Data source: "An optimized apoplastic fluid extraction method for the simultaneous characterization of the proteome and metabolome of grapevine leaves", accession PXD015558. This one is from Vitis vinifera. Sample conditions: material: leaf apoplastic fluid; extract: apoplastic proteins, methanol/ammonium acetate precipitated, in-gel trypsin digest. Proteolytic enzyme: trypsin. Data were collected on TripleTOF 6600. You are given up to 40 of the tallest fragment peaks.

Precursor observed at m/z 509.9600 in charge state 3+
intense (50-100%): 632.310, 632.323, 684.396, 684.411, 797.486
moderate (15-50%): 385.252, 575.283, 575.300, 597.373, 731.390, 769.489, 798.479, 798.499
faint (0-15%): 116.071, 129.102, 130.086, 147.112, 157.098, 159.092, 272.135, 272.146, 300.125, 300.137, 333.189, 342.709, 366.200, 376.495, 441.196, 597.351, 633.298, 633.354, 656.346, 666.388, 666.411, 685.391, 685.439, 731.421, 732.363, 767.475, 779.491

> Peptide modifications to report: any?
No reportable modification.

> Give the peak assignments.
y1 147.112, y2 333.189, y5 575.300, y6 632.310, y7 731.390, y7^2+ 366.200, b5 597.373, b6 684.411, b6^2+ 342.709, b7 797.486, y1-H2O 129.102, y1-NH3 130.086, b6-H2O 666.388, b7-H2O 779.491, a7 769.489, int(VG) 157.098, int(GGNA) 300.137, imm W 159.092, b7 isotope 798.479, b7 isotope 798.499

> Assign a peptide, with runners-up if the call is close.
* VLRLDSIVGGNAWK	0.99

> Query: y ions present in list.
y1, y2, y5, y6 and y7.

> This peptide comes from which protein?
Protein trichome birefringence-like 41 (TBL41_3, A0A438FHI4), residues 495 to 508 (shared; other genes: 3).

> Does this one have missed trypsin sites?
Yes, 1: after R3.